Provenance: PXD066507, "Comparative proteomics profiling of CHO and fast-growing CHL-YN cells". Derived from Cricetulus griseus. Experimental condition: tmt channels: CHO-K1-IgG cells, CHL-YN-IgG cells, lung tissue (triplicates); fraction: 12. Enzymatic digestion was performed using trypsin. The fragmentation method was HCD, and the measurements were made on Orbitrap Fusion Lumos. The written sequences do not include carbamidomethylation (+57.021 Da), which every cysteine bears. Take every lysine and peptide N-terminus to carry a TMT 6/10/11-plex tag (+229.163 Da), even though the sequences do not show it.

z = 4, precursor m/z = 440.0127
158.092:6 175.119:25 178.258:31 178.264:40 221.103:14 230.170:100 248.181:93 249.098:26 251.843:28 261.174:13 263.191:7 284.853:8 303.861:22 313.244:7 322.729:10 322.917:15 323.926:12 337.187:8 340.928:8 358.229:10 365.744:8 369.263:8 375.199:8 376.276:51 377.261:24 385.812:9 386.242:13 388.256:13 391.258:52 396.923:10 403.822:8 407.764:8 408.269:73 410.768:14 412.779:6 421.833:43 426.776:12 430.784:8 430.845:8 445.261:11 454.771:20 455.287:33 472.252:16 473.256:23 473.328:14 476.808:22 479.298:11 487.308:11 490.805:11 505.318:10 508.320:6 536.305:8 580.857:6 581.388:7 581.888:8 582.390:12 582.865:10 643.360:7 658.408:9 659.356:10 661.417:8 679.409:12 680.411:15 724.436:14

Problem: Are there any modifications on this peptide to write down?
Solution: No, none.

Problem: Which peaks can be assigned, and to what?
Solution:
230.17	whole tag
261.17	b3^3
284.85	b4^3
303.86	b5^3
322.73	b2^2
376.28	y1
391.26	b3^2
426.78	b4^2
455.29	b5^2
487.31	y2-H2O
490.81	b6^2
505.32	y2
659.36	y4-NH3

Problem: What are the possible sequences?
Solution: KGHAGATGNEK (near certain, 99%)

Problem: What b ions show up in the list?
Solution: b2, b3, b4, b5 and b6.